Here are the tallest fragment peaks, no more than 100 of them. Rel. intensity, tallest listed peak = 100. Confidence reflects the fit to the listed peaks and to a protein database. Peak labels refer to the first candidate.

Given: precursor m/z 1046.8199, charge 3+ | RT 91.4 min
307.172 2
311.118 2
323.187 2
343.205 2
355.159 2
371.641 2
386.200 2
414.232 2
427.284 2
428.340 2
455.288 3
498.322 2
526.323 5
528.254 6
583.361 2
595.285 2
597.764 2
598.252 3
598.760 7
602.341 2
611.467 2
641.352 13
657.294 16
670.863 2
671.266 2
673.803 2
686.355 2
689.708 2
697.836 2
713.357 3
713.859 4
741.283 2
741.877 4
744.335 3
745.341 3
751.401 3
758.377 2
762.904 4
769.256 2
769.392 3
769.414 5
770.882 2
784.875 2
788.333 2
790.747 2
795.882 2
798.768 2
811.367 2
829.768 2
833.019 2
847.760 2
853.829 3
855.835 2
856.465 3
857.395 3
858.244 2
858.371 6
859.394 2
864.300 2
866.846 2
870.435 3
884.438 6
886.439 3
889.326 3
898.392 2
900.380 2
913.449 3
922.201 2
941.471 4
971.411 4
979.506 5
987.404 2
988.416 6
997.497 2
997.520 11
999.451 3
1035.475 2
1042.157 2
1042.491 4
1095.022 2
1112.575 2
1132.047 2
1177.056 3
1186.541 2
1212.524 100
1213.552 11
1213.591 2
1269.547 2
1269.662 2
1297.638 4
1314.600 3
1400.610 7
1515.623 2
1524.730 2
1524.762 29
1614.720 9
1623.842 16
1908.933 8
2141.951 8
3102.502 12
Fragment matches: 1212.524: y10, 1524.762: b14, 1623.842: b15, 657.294: y5, 641.352: b6, 997.520: b9, 1614.720: y14, 1908.933: b18-H2O, 2141.951: y19, 1400.610: y12, 858.371: y7, 884.438: b8, 769.414: b7, 526.323: b5, 979.506: b9-H2O, 1297.638: b12, 857.395: y15++, 455.288: b4, 598.252: y10-NH3++, 744.335: y6, 751.401: b7-H2O, 597.764: y10-H2O++, 671.266: int(PQENSD), 1515.623: y13, 355.159: int(PQE), 987.404: y8
Candidate sequences:
#1 LDLLADQDLGGWQVVDSTPQENSDGYFR: confident
PTMs: none | Elemental formula: C137H204N36O49 | Calculated monoisotopic mass: 3137.4578 Da | Intensity explained: 57% | Backbone bonds with an ion: 16 of 27 | Order not fixed by the main ion series: L1-L4, G10-W12, S17-T18, P19-Q20, D24-R28

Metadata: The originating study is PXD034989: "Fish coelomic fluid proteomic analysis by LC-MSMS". Digestion was done with trypsin. Measured on timsTOF Pro.